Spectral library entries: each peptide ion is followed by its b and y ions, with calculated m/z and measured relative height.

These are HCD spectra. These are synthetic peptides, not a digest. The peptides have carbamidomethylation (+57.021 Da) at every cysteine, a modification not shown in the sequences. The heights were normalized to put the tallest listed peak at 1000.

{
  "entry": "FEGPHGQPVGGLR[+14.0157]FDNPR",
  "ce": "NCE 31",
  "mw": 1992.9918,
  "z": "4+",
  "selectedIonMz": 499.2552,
  "peak_list": [[175.12,40,"y_1"],[272.17,50,"y_2"],[277.12,170,"b_2"],[334.14,20,"b_3"],[377.17,50,"b_7^2"],[386.21,250,"y_3"],[414.56,90,"y_11^3"],[425.70,20,"b_8^2"],[494.77,40,"y_8^2"],[501.24,20,"y_4"],[521.94,550,"y_14^3"],[523.28,860,"y_9^2"],[554.29,80,"y_15^3"],[572.81,230,"y_10^2"],[573.30,800,"y_16^3"],[616.32,360,"y_17^3"],[621.34,1000,"y_11^2"],[625.27,20,"b_6"],[648.31,40,"y_5"],[685.37,150,"y_12^2"],[713.88,780,"y_13^2"],[753.33,200,"b_7"],[782.41,180,"y_14^2"]]
}

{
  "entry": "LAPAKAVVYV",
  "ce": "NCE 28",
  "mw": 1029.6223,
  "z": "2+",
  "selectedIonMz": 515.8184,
  "peak_list": [[118.09,140,"y_1"],[185.13,190,"b_2"],[281.15,340,"y_2"],[380.22,10,"y_3"],[423.76,1000,"y_8^2"],[459.28,10,"y_9^2"],[552.35,10,"b_6"],[651.42,40,"b_7"],[678.42,30,"y_6"],[749.46,40,"y_7"],[750.49,150,"b_8"],[846.51,300,"y_8"],[913.55,50,"b_9"],[917.55,20,"y_9"]]
}

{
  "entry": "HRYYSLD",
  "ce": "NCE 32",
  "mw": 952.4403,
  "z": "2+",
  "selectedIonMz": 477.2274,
  "peak_list": [[134.04,253,"y_1"],[247.13,189,"y_2"],[294.17,242,"b_2"],[310.65,337,"b_4^2"],[334.16,21,"y_3"],[354.17,1000,"b_5^2"],[410.71,137,"b_6^2"],[457.23,116,"b_3"],[620.29,305,"b_4"],[707.33,979,"b_5"],[816.39,147,"y_6"],[820.41,116,"b_6"]]
}

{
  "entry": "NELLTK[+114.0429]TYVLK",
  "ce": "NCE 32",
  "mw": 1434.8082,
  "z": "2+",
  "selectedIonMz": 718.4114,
  "peak_list": [[147.11,240,"y_1"],[244.09,1000,"b_2"],[260.20,210,"y_2"],[357.18,740,"b_3"],[359.27,60,"y_3"],[470.26,60,"b_4"],[483.78,70,"y_7^2"],[522.33,190,"y_4"],[540.33,80,"y_8^2"],[623.38,290,"y_5"],[661.39,70,"y_10^2"],[865.51,260,"y_6"],[966.56,810,"y_7"],[1079.65,730,"y_8"],[1192.73,360,"y_9"]]
}

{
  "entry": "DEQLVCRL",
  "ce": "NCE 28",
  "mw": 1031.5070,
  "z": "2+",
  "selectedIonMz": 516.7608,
  "peak_list": [[132.10,80,"y_1"],[245.08,400,"b_2"],[274.15,40,"y_4^2"],[288.20,120,"y_2"],[330.70,10,"y_5^2"],[373.14,500,"b_3"],[394.73,50,"y_6^2"],[448.23,700,"y_3"],[486.22,170,"b_4"],[547.30,1000,"y_4"],[585.29,30,"b_5"],[660.39,850,"y_5"],[788.44,480,"y_6"]]
}

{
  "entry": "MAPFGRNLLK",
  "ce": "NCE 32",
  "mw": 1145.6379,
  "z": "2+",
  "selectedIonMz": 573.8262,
  "peak_list": [[147.11,140,"y_1"],[203.08,80,"b_2"],[260.20,40,"y_2"],[424.26,20,"y_7^2"],[472.79,1000,"y_8^2"],[508.31,140,"y_9^2"],[700.45,80,"y_6"],[774.37,10,"b_7"],[847.51,100,"y_7"],[887.46,50,"b_8"],[944.57,280,"y_8"],[1000.54,70,"b_9"],[1015.60,30,"y_9"]]
}

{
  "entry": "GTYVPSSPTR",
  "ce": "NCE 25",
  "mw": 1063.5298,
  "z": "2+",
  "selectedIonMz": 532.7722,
  "peak_list": [[159.08,20,"b_2"],[322.14,250,"b_3"],[322.67,140,"y_6^2"],[372.21,20,"y_7^2"],[421.21,120,"b_4"],[547.28,20,"y_5"],[644.34,1000,"y_6"],[743.40,60,"y_7"],[906.47,30,"y_8"]]
}

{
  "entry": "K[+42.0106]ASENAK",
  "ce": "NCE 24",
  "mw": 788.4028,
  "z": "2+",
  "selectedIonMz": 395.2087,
  "peak_list": [[147.11,220,"y_1"],[218.15,30,"y_2"],[242.15,380,"b_2"],[329.18,30,"b_3"],[332.19,40,"y_3"],[461.24,70,"y_4"],[548.27,1000,"y_5"],[572.27,20,"b_5"],[619.30,660,"y_6"],[643.30,30,"b_6"]]
}